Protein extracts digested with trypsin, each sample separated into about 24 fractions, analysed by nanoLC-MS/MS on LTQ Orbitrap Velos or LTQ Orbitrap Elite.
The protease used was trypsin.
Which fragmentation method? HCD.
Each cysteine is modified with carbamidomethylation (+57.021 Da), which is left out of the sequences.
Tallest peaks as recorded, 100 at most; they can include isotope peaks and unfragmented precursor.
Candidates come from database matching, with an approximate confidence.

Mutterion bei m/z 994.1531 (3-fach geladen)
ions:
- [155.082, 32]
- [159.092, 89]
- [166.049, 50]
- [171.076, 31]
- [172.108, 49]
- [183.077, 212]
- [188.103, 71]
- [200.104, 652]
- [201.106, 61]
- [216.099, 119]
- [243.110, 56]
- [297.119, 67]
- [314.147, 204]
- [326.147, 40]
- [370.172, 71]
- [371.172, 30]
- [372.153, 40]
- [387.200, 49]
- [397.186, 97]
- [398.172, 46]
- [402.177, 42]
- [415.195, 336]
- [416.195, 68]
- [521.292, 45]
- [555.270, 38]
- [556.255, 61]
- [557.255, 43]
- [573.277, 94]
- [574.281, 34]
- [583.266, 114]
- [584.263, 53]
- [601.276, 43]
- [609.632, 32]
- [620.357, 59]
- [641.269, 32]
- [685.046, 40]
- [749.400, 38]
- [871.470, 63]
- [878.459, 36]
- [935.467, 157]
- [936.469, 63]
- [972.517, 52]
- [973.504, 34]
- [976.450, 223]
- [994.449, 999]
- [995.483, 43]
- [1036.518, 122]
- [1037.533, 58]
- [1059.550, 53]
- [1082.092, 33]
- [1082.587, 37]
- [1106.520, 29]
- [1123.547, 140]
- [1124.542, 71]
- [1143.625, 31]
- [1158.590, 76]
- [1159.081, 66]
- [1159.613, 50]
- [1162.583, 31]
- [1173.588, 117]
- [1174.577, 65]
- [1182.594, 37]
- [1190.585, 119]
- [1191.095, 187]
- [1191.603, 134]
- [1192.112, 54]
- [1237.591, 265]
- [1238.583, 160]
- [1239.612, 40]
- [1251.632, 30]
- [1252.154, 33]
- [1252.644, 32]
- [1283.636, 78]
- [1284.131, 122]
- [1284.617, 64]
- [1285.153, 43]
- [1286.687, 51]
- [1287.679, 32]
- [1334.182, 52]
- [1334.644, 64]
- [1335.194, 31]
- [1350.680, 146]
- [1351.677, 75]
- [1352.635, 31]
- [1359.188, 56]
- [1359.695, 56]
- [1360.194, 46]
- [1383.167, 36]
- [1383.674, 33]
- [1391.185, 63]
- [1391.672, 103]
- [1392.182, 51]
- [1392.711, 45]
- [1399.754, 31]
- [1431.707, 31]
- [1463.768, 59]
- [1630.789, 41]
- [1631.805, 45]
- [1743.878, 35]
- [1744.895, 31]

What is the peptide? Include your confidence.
{"AQNTWGCGNSLRTALINSTGEEVAM(ox)RK": "99%"}

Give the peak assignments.
521.292,y4
620.357,y5 +V
749.400,y6 +E
878.459,y7 +E
935.467,y8 +G
1036.518,y9 +T
1123.547,y10 +S
1237.591,y11 +N
1350.680,y12 +I
1463.768,y13 +L
1190.585,y22 2+
1283.636,y23 2+ +W
1391.185,y25 2+ +NT
200.104,b2 +AQ
314.147,b3 +N
415.195,b4 +T
601.276,b5 +W
1630.789,b15
1743.878,b16 +I
871.470,y8-CH4SO
972.517,y9-CH4SO
1059.550,y10-CH4SO
1106.520,y10-NH3
1173.588,y11-CH4SO
1399.754,y13-CH4SO
1158.590,y22-CH4SO 2+
1251.632,y23-CH4SO 2+
1359.188,y25-CH4SO 2+
183.077,b2-NH3
297.119,b3-NH3
397.186,b4-H2O
398.172,b4-NH3
583.266,b5-H2O
641.269,b6-NH3
172.108,a2
387.200,a4
573.277,a5
188.103,NT-CO internal
216.099,NT internal
243.110,QN internal
402.177,NTW internal
159.092,W immonium
201.106,b2 13C
416.195,b4 13C
574.281,a5 13C
936.469,y8 13C
1124.542,y10 13C
1191.095,y22 2+ 13C
1191.603,y22 2+ 13C2
1192.112,y22 2+ 13C3
1238.583,y11 13C
1284.131,y23 2+ 13C
1351.677,y12 13C
1359.695,y25-CH4SO 2+ 13C
1360.194,y25-CH4SO 2+ 13C2
1631.805,b15 13C
1744.895,b16 13C

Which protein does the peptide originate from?
Prelamin-A/C (LMNA, P02545), residues 516 to 542.

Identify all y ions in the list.
y4, y5, y6, y7, y8, y9, y10, y11, y12, y13, y22, y23 and y25.

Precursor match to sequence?
The calculated value is m/z 994.1503, and the resulting error is +2.8 ppm.

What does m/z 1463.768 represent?
What appears at m/z 1463.768 is y13, namely the last 13 residues (LINSTGEEVAMRK), charge 1+.